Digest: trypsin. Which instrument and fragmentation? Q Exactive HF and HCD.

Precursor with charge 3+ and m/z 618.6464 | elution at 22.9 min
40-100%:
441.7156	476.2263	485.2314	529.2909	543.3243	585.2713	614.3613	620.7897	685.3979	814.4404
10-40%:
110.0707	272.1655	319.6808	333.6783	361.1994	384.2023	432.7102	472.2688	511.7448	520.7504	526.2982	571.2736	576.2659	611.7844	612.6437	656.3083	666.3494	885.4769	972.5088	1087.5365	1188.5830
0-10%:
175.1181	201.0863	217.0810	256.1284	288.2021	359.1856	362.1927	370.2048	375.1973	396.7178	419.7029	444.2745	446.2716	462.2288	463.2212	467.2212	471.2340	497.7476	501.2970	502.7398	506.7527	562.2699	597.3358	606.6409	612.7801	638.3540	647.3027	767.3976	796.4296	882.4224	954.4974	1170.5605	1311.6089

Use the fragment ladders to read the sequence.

The precursor m/z of 618.6464 at charge 3+ translates to a neutral mass of 1852.917 Da.

y ions, from the C-terminus, starting at water plus a proton (19.018):
y1 175.1181: +156.1003 = R
y2 288.2021: +113.0840 = L/I
y4 446.2716: +158.0695 = maybe A + S, or G + T; order not shown
y5 543.3243: +97.0527 = P
y6 614.3613: +71.0370 = A
y7 685.3979: +71.0366 = A
y8 814.4404: +129.0425 = E
y9 885.4769: +71.0365 = A
y10 972.5088: +87.0319 = S
y11 1087.5365: +115.0277 = D
y12 1188.5830: +101.0465 = T
Taking the last y ion from MH+ leaves 665.34 = an unread stretch

b series read N-terminus first; origin at a proton (1.007):
b ion 359.1856: +358.1783 = an unread stretch
b ion 472.2688: +113.0832 = L/I
b ion 529.2909: +57.0221 = G
b ion 666.3494: +137.0585 = H
b ion 767.3976: +101.0482 = T
b ion 882.4224: +115.0248 = D
b ion 1311.6089: +429.1865 = an unread stretch

Together the steps give [358.1783]LGHTDSAEAAP[158.0695]LR, with each open stretch written as its mass. Each L may be isoleucine.

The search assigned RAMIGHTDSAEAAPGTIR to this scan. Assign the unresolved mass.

Gap 358.1783 -> RAM (358.179)
Gap 158.0695 -> GT (158.069)
Total: 1852.921 Da calculated, 1852.917 Da from the precursor.

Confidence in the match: 0.99
Labelled peaks: {"imm H": 110.0707, "y1": 175.1181, "int. AE": 201.0863, "int. TD": 217.0810, "int. PGT": 256.1284, "y5(2+)": 272.1655, "y2": 288.2021, "b6(2+)": 333.6783, "b3": 359.1856, "b7-H2O(2+)": 375.1973, "b7(2+)": 384.2023, "b8-H2O(2+)": 432.7102, "b8(2+)": 441.7156, "a4": 444.2745, "y4": 446.2716, "b4": 472.2688, "b9-H2O(2+)": 476.2263, "b9(2+)": 485.2314, "a5": 501.2970, "b10-H2O(2+)": 511.7448, "b10(2+)": 520.7504, "y5-NH3": 526.2982, "b5": 529.2909, "y5": 543.3243, "b11-H2O(2+)": 576.2659, "b11(2+)": 585.2713, "y6-NH3": 597.3358, "b12-H2O(2+)": 611.7844, "p-H2O(3+)": 612.6437, "y6": 614.3613, "b12(2+)": 620.7897, "a6": 638.3540, "b13-H2O(2+)": 647.3027, "b13(2+)": 656.3083, "b6": 666.3494, "y7": 685.3979, "b7": 767.3976, "y8-H2O": 796.4296, "y8": 814.4404, "b8": 882.4224, "y9": 885.4769, "y10-H2O": 954.4974, "y10": 972.5088, "y11": 1087.5365, "y12": 1188.5830, "b13": 1311.6089}